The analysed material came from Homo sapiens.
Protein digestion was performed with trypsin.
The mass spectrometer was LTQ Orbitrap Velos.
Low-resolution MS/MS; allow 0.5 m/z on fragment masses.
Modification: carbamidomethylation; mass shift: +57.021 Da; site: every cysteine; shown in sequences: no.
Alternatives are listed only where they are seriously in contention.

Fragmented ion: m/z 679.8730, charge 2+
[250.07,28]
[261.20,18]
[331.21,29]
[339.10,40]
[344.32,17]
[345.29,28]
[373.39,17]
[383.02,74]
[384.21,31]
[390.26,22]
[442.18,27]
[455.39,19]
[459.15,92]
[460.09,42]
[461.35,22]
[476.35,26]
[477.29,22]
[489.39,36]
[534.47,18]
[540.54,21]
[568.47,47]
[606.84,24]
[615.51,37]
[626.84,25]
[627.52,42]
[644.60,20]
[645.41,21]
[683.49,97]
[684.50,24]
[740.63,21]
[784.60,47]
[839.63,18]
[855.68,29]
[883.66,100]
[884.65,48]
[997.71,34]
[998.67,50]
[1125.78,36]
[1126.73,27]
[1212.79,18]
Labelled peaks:
476.35 y4
339.10 y6(2+) +TV
455.39 b4
568.47 b5 +L
683.49 b6 +N(deam)
784.60 b7 +T
883.66 b8 +V
997.71 b9 +N
1125.78 b10 +Q
1212.79 b11 +S
344.32 y3-H2O
345.29 y3-NH3
540.54 a5
684.50 b6 isotope
884.65 b8 isotope
1126.73 b10 isotope
Best hit: RVQALN(deam)TVNQSK (very strong, 99%)
Elemental formula: C56H99N19O20
Calculated mass: 1357.7314 Da
Precursor mass error: +0.1 ppm
Matched intensity: 45%
Backbone bonds with an ion: 8 of 11
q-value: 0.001
From protein: SH3 and PX domain-containing protein 2A (SH3PXD2A, Q5TCZ1)
Position in protein: 932-943
Protein's organism: Homo sapiens
Observed mass: 1357.731 Da